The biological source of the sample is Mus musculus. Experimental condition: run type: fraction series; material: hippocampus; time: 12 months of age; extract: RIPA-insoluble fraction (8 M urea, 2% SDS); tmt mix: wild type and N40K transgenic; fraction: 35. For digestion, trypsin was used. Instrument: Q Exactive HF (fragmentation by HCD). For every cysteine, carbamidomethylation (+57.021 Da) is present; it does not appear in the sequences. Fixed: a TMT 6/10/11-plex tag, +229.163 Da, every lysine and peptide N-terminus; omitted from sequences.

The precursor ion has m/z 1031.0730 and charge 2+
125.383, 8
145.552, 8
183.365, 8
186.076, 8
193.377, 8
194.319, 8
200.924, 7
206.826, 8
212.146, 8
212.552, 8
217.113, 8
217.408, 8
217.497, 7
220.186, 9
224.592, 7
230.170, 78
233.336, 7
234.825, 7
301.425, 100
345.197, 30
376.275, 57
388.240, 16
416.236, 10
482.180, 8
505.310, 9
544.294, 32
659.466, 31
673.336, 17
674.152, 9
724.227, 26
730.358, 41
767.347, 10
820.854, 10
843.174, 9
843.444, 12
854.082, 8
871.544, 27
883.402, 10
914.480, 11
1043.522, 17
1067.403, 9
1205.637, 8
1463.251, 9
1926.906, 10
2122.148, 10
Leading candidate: DAQEGLAEFPDGLIK
Probability correct: 99%
Modifications: only the fixed ones
Formula: C87[13C]8H151N19[15N]2O29
Error: +5.8 ppm
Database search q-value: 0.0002
Source protein: Rho guanine nucleotide exchange factor TIAM2 (Tiam2, Q6ZPF3)
Organism: Mus musculus
Stretches of unproven order: P10-D11, G12-I14
Assignments:
ion	m/z
tag ion	230.17
y1	376.28
b5	730.36
b3	544.29
y4	659.47
b1	345.20
y6	871.54
b8	1043.52
b4	673.34
a2	388.24
b6	843.44
b7	914.48
b2	416.24